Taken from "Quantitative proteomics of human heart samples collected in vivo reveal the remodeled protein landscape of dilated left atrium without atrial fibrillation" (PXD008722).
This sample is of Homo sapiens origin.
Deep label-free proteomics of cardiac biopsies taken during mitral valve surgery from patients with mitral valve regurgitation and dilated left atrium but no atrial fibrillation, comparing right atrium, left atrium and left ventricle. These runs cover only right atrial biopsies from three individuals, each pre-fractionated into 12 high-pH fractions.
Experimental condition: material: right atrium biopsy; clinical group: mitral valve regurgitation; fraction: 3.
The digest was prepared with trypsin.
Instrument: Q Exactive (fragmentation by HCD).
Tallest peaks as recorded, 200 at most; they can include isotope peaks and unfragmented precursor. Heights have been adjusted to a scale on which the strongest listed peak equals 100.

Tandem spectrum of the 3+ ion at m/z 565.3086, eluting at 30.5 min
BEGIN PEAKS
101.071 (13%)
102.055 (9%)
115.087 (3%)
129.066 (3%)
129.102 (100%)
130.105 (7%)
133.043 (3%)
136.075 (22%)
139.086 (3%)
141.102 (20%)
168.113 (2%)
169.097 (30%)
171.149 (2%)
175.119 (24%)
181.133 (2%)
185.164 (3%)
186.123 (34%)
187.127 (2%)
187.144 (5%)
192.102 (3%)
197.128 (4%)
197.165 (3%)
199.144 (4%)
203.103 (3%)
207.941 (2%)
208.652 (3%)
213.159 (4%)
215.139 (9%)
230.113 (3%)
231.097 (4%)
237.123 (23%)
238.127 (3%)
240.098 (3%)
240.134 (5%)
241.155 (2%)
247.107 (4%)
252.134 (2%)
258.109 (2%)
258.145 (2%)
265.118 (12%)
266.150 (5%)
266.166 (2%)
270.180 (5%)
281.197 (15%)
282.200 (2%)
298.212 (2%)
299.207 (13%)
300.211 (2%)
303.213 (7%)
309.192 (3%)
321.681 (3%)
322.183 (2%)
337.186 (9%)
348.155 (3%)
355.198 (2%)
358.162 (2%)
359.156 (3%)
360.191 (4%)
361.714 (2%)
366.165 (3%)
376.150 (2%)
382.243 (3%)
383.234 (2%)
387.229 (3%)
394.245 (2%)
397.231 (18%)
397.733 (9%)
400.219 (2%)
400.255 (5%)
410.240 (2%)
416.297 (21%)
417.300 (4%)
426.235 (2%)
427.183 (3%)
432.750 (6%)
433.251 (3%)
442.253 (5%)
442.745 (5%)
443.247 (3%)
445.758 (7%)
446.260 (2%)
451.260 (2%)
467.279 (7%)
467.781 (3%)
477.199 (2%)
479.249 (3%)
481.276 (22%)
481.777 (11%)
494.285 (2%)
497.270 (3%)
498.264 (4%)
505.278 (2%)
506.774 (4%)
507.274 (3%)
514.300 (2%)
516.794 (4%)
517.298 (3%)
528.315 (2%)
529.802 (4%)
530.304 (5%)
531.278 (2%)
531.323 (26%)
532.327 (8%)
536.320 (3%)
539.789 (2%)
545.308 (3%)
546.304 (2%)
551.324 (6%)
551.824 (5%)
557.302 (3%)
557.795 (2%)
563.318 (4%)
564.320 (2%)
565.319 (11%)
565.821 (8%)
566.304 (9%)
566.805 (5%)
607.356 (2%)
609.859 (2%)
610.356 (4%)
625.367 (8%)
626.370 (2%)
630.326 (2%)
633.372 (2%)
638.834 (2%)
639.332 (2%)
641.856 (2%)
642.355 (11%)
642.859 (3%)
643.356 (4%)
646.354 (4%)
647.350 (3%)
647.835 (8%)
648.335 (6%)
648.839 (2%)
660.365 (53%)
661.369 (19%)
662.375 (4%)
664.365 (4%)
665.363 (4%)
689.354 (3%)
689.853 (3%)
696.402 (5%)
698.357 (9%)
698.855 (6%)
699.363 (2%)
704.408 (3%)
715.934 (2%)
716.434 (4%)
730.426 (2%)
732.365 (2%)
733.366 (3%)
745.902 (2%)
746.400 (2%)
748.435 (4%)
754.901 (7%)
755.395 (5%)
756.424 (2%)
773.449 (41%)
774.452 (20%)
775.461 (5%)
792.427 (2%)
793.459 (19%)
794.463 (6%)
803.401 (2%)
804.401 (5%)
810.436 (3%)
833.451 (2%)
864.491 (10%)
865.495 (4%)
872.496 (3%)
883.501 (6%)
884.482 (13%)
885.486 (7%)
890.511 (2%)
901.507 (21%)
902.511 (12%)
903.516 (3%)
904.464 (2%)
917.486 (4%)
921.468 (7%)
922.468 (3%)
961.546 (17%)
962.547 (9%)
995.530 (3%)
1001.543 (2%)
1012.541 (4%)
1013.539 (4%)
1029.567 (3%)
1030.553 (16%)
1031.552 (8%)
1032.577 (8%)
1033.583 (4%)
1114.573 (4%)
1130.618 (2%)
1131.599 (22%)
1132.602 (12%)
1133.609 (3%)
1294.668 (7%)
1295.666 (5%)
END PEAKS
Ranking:
1. GKLTYTQ[+0.9840]QLEDLKR (prob. 0.98)
Modified residues: deamidation on Q7; Elemental formula: C74H124N20O25; Error: -0.4 ppm; Share of listed intensity explained: 59%; Backbone bonds with an ion: 13 of 13; From protein: Myosin-7 (MYH7, P12883); Taxon: Homo sapiens; Neutral mass: 1692.904 Da; Order taken from the database: none
Fragment matches: 101.071 is Imm-Q; 102.055 is Imm-E; 136.075 is Imm-Y; 141.102 is b3-H2O²⁺; 168.113 is b2-H2O; 169.097 is b2-NH3; 175.119 is y1; 186.123 is b2; 187.127 is b2 iso1; 187.144 is int(LT-CO); 197.128 is int(LT-H2O); 203.103 is int(TQ[+0.9840]-CO); 208.652 is y3²⁺; 215.139 is int(LT); 230.113 is int(Q[+0.9840]Q-CO); 231.097 is int(TQ[+0.9840]); 237.123 is int(TY-CO); 238.127 is int(TY-CO) iso1; 247.107 is int(TY-H2O); 258.109 is int(Q[+0.9840]Q); 265.118 is int(TY); 266.166 is y4²⁺; 281.197 is b3-H2O; 282.200 is b3-H2O iso1; 299.207 is b3; 300.211 is b3 iso1; 303.213 is y2; 321.681 is y5-H2O²⁺; 322.183 is y5-H2O²⁺ iso1; 348.155 is int(TYT-H2O); 358.162 is int(LED); 359.156 is int(TQ[+0.9840]Q); 366.165 is int(TYT); 382.243 is b4-H2O; 387.229 is y6²⁺; 400.255 is b4; 416.297 is y3; 417.300 is y3 iso1; 442.253 is y7-H2O²⁺; 442.745 is y7-NH3²⁺; 443.247 is y7-NH3²⁺ iso1; 451.260 is y7²⁺; 479.249 is int(LTYT); 506.774 is y8-H2O²⁺; 507.274 is y8-H2O²⁺ iso1; 514.300 is y4-NH3; 531.323 is y4; 532.327 is y4 iso1; 545.308 is b5-H2O; 546.304 is y13³⁺; 557.302 is y9-H2O²⁺; 557.795 is y9-NH3²⁺; 563.318 is b5; 564.320 is b5 iso1; 638.834 is y10-H2O²⁺; 639.332 is y10-H2O²⁺ iso1; 642.355 is y5-H2O; 643.356 is y5-H2O iso1; 646.354 is b6-H2O; 647.835 is y10²⁺; 648.335 is y10²⁺ iso1; 648.839 is y10²⁺ iso2; 660.365 is y5; 661.369 is y5 iso1; 662.375 is y5 iso2; 664.365 is b6; 665.363 is b6 iso1; 689.354 is y11-H2O²⁺; 689.853 is y11-H2O²⁺ iso1; 698.357 is y11²⁺; 698.855 is y11²⁺ iso1; 699.363 is y11²⁺ iso2; 745.902 is y12-H2O²⁺; 746.400 is y12-H2O²⁺ iso1; 754.901 is y12²⁺; 756.424 is y6-NH3; 773.449 is y6; 774.452 is y6 iso1; 775.461 is y6 iso2; 810.436 is y13-NH3²⁺; 883.501 is y7-H2O; 884.482 is y7-NH3; 885.486 is y7-NH3 iso1; 901.507 is y7; 902.511 is y7 iso1; 903.516 is y7 iso2; 921.468 is b8; 922.468 is b8 iso1; 1012.541 is y8-H2O; 1013.539 is y8-H2O iso1; 1030.553 is y8; 1031.552 is y8 iso1; 1114.573 is y9-NH3; 1131.599 is y9; 1132.602 is y9 iso1; 1133.609 is y9 iso2; 1294.668 is y10; 1295.666 is y10 iso1